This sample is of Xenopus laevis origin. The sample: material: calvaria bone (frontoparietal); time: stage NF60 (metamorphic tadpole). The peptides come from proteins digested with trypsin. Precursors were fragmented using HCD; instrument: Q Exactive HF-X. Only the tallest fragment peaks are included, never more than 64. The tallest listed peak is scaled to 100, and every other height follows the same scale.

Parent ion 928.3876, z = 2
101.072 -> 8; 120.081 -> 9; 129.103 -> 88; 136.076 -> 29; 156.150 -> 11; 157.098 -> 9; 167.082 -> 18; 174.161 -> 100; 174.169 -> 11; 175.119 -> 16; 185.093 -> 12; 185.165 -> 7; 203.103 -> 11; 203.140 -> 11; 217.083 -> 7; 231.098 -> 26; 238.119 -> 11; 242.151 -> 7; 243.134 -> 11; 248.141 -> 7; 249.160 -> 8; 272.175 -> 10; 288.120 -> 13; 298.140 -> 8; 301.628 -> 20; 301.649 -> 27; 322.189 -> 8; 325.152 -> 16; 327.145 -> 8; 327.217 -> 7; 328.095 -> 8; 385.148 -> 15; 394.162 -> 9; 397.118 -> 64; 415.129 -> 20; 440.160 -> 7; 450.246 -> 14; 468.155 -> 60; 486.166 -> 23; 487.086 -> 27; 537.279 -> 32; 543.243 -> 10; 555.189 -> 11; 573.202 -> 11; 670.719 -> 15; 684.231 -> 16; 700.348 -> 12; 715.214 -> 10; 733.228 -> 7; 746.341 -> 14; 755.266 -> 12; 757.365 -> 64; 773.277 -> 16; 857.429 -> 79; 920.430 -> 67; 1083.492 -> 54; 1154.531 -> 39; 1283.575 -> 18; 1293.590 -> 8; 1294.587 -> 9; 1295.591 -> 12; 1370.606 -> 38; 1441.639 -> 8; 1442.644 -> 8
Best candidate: C[Pyro-carbamidomethyl]SPSASEAYYGYSGAFR
Certainty: likely
Ions assigned: y8 920.43, y7 757.37, b4-H2O 397.12, b5-H2O 468.16, y9 1083.49, y10 1154.53, y12 1370.61, y5 537.28, immonium Y 136.08, b5 486.17, b4 415.13, int. SP-H2O 167.08, y11 1283.58, b8 773.28, b7-H2O 684.23, y1 175.12, y4 450.25, int. ASE 288.12, int. SP 185.09, y6 700.35, b8-H2O 755.27, b6 573.20, b6-H2O 555.19, int. PSASEA 543.24, int. SP-CO 157.10, immonium F 120.08, y13 M+1 1442.64, y2 322.19, b3 328.10, y13 1441.64, int. SE 217.08